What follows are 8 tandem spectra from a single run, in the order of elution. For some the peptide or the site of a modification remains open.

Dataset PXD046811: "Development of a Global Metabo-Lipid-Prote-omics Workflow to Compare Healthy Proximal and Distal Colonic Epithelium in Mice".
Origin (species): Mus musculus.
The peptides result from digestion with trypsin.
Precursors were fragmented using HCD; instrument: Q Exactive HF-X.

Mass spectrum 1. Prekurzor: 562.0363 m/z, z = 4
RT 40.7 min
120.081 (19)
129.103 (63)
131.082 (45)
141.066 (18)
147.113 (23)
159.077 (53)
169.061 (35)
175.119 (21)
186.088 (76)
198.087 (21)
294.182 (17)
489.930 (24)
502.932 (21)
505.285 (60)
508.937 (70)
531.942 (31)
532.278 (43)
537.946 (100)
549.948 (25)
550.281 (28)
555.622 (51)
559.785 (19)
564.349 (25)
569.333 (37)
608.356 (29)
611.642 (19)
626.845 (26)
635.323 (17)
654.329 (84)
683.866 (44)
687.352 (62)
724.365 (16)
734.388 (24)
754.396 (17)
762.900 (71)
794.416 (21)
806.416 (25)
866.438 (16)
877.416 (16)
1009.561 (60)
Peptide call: GQVGATGN(deam)EKRPESQGSAPVFK
Confidence in the match: leaning
Measured neutral mass: 2244.116 Da
Identified fragments:
imm F: 120.081
y1-18: 129.103
y1: 147.113
b2-17: 169.061
b2: 186.088
y2: 294.182
b11^2: 550.281
y17^3: 611.642
y18^3: 635.323
y19^3: 654.329
y20^3: 687.352
y16^2: 866.438

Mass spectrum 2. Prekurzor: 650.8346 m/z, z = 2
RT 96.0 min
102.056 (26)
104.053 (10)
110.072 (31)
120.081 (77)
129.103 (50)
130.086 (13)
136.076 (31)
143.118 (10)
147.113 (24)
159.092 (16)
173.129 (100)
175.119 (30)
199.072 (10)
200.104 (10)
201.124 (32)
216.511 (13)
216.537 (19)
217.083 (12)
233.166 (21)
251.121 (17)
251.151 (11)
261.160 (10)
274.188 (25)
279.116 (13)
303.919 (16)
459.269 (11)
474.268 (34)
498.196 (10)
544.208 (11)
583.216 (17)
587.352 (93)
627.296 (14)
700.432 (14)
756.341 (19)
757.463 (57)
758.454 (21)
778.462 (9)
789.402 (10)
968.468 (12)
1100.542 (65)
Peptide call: SLD(-h2o)MDGIIAEVR
Confidence in the match: tentative
Could also be: SLDMD(-h2o)GIIAEVR, doubtful
From protein: Keratin, type II cytoskeletal 8 (Krt8, P11679); Location: 259-270; Taxon: Mus musculus; Measured neutral mass: 1299.655 Da
Identified fragments (first sequence):
imm E: 102.056
imm M: 104.053
a2: 173.129
y1: 175.119
b2: 201.124
y2: 274.188
y4: 474.268
b5: 544.208
b6-18: 583.216
y5: 587.352
y6: 700.432
y7: 757.463
y10: 1100.542

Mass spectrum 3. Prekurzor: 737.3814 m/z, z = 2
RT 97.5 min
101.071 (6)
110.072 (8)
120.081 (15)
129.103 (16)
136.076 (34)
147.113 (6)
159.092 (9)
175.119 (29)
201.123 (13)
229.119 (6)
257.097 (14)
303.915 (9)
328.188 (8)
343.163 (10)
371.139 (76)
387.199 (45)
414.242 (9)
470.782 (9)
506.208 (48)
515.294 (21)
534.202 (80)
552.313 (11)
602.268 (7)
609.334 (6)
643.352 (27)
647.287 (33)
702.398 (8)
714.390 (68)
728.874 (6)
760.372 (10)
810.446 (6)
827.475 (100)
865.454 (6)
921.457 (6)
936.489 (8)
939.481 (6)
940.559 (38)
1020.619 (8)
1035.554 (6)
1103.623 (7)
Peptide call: C(pyrocam)LNYILAQKPDR
Confidence in the match: leaning
Measured neutral mass: 1472.748 Da
Identified fragments:
imm Q: 101.071
imm Y: 136.076
y1: 175.119
b2: 257.097
b3: 371.139
y3: 387.199
y7^2: 414.242
y8^2: 470.782
a4: 506.208
y4: 515.294
b4: 534.202
y9^2: 552.313
y10^2: 609.334
y5: 643.352
b5: 647.287
y6: 714.390
precursor-17^2: 728.874
b6: 760.372
y7-17: 810.446
y7: 827.475
y8: 940.559
y9: 1103.623

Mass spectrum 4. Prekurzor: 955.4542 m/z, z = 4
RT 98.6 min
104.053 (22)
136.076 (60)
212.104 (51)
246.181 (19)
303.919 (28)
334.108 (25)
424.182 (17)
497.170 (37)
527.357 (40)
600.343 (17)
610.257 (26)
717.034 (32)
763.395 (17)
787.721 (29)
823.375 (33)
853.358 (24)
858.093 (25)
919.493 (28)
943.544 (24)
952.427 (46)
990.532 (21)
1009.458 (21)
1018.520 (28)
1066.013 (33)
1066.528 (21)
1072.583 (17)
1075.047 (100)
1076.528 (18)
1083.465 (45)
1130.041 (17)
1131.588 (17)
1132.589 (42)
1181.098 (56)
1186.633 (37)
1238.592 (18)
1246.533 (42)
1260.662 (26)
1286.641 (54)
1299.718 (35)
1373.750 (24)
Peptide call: ALC(cam)NHDAAVMYPNPDPLETQSGVLDFYGQRPWR at M+1
Confidence in the match: tentative
Measured neutral mass: 3817.788 Da (M+1 peak)
Identified fragments:
imm M: 104.053
imm Y: 136.076
int PN: 212.104
int PNPD: 424.182
y18^3: 717.034
y20^3: 787.721
b8: 853.358
y22^3: 858.093
b9: 952.427
y18-17^2: 1066.528
y18^2: 1075.047
b10: 1083.465
y20^2: 1181.098
b11: 1246.533
y22^2: 1286.641

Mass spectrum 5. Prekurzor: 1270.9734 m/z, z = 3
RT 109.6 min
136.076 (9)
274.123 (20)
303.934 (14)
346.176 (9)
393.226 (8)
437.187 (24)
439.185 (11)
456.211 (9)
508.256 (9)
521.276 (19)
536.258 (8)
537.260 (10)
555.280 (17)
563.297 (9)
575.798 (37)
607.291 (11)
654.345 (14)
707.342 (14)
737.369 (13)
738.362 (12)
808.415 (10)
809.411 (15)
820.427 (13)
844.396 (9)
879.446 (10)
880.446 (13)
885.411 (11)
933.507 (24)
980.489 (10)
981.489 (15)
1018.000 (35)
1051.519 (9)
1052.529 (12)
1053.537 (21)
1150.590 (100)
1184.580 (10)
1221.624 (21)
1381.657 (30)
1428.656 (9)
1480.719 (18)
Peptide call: no peptide assigned
Measured neutral mass: 3809.898 Da

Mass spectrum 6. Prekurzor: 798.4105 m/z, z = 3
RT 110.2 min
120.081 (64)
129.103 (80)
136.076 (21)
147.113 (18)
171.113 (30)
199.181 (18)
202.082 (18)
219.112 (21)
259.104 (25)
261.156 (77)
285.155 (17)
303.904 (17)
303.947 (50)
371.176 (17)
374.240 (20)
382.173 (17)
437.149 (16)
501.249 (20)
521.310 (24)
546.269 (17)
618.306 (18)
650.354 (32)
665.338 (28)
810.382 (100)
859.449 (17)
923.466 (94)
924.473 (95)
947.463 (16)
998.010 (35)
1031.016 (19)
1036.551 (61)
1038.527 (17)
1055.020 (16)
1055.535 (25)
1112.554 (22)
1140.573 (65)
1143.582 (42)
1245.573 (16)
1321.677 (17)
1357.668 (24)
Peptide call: IGNNFMD(-h2o)GLKDGIILC(cam)EFINK
Confidence in the match: leaning
Could also be: IGNNFMDGLKD(-h2o)GIILC(cam)EFINK, doubtful
From protein: Calponin-1 (Cnn1, Q08091); Location: 46-66; Taxon: Mus musculus; Measured neutral mass: 2392.210 Da
Identified fragments (first sequence):
imm F: 120.081
y1-18: 129.103
y1: 147.113
b2: 171.113
y2: 261.156
b3: 285.155
y3: 374.240
b4-17: 382.173
int C(cam)EF: 437.149
y4: 521.310
b5: 546.269
y5: 650.354
y6: 810.382
y7: 923.466
y16^2: 924.473
y17^2: 998.010
y8: 1036.551
y18^2: 1055.020
y20^2: 1140.573
y11: 1321.677
b13: 1357.668

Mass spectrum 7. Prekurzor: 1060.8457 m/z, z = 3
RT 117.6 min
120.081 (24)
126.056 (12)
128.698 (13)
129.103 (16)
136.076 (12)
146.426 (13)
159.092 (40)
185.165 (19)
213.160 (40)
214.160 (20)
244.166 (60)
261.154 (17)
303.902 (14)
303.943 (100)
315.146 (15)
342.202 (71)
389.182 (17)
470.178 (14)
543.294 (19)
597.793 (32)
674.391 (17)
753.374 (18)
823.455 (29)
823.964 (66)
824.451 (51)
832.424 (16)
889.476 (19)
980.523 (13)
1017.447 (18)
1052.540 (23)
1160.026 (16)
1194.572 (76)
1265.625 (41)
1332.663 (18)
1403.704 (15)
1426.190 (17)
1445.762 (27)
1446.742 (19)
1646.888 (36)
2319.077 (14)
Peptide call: GHTMGALYWQLNDIWQAPSWASLEYGGK at M+1
Confidence in the match: tentative
Measured neutral mass: 3179.515 Da (M+1 peak)
Identified fragments:
imm Y: 136.076
imm W: 159.092
y3: 261.154
y11^2: 597.793
y7: 753.374
b9: 1017.447
y11: 1194.572
y12: 1265.625

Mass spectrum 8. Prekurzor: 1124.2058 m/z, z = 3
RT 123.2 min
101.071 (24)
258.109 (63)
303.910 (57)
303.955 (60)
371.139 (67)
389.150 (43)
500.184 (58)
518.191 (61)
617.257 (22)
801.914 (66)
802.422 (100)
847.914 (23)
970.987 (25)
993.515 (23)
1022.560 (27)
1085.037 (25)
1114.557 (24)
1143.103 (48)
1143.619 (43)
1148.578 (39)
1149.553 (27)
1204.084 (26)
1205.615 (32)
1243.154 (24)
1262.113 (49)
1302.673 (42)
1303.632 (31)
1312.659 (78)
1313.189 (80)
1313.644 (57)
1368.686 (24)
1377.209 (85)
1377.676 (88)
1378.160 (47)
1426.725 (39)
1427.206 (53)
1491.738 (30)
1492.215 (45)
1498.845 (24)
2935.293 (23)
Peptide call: EMQEVETNLQEVVFDYLHATAYQN(deam)TALGR
Confidence in the match: tentative
Could also be: EMQEVETNLQEVVFDYLHATAYQ(deam)NTALGR, doubtful
Measured neutral mass: 3369.596 Da
Identified fragments (first sequence):
imm Q: 101.071
b3-18: 371.139
b3: 389.150
b4-18: 500.184
b4: 518.191
b5: 617.257
y15^2: 847.914
y17^2: 970.987
y19^2: 1085.037
y11-18: 1148.578
y11-17: 1149.553
y21^2: 1205.615
y12: 1303.632
y24-18^2: 1368.686
y24^2: 1377.676
y25^2: 1427.206
y26^2: 1491.738